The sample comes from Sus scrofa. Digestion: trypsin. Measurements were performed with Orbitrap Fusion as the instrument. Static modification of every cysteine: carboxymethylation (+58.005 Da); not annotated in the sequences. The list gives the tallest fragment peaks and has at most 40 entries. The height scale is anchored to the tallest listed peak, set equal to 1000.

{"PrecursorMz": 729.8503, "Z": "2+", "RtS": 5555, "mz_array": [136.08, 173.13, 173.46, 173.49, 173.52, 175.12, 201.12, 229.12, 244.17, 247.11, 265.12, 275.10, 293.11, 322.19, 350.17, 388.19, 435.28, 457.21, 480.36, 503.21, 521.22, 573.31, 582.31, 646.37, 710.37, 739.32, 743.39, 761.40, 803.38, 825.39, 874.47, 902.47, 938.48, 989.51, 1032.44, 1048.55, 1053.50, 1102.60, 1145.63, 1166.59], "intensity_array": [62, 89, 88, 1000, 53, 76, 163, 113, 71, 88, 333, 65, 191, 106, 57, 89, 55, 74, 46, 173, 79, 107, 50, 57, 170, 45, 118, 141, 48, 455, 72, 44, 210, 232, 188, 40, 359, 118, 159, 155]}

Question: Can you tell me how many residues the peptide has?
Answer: 11 amino acid residues.

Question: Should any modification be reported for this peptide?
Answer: Yes, report oxidation on M8.

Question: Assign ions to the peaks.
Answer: y1 +R (175.12); y2 +F (322.19); y3 +I (435.28); y4 +M[Oxidation] (582.31); y5 +Q (710.37); y6 +D (825.39); y7 +I (938.48); y8 +D (1053.50); y9 +L (1166.59); b2 +EY (293.11); b4 +LD (521.22); y5-CH4SO (646.37); y6-CH4SO (761.40); y8-CH4SO (989.51); y9-CH4SO (1102.60); b2-H2O (275.10); b3-H2O (388.19); b4-H2O (503.21); a2 (265.12); internal-LD-CO (201.12); internal-LD (229.12); immonium Y (136.08)

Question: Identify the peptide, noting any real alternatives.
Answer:
#1 EYLDIDQM[Oxidation]IFR | high

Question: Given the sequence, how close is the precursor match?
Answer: Calculated m/z: 729.8503; error: 0.0 ppm.

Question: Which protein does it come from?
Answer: Amine oxidase (A0A480YBM4), residues 227 to 237; it is shared, with other genes numbering 24.

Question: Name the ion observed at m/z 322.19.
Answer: m/z 322.19: y2, the last 2 residues (FR), charge 1+.